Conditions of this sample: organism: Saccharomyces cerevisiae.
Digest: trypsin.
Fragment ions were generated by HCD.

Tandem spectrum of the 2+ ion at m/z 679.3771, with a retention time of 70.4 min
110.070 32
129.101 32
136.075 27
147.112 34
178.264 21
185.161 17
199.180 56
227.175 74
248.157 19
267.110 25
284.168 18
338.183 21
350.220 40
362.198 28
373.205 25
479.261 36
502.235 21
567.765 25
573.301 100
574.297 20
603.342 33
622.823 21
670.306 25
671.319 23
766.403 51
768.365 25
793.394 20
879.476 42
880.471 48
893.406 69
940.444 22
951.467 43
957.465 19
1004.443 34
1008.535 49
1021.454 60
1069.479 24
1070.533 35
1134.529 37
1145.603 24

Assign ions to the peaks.
mz,ion
147.112,y1 +K
248.157,y2 +T
362.198,y3 +N
603.342,y6 +GAL
766.403,y7 +Y
879.476,y8 +L
1008.535,y9 +E
1145.603,y10 +H
573.301,y10 2+
622.823,y11 2+ +V
350.220,b3 +IVH
479.261,b4 +E
129.101,y1-H2O
185.161,a2
110.070,imm. H
136.075,imm. Y

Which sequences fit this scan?
IVHELYGALNTK - 99%

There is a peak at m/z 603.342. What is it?
The ion y6 gives the peak at m/z 603.342; it corresponds to the last 6 residues (GALNTK), charge 1+.

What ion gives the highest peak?
m/z 573.301 is due to y10 2+, that is, the last 10 residues (HELYGALNTK), charge 2+.

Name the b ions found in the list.
b3 and b4.